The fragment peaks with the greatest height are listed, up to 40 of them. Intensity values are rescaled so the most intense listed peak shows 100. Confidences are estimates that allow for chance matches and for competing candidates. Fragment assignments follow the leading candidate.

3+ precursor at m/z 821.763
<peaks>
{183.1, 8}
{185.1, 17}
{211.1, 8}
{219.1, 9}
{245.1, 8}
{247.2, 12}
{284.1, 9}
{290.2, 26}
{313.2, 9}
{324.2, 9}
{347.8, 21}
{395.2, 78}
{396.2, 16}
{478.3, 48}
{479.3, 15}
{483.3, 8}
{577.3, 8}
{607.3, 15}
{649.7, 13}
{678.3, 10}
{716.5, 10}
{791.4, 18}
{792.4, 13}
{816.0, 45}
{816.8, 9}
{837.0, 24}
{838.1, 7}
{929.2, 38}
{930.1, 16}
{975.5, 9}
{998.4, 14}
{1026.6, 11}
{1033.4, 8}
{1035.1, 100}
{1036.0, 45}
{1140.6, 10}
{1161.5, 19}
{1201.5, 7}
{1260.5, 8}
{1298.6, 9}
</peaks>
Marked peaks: -
Top hit: unknown
Observed mass: 2462.267 Da

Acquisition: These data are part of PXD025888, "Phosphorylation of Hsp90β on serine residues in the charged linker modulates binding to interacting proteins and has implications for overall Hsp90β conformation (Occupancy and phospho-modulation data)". Sample species: Homo sapiens. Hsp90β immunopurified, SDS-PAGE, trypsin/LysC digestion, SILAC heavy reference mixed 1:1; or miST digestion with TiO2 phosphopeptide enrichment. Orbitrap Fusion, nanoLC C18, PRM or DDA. Mass spectrometer used: Orbitrap Fusion. Fragment tolerance: 0.5 m/z.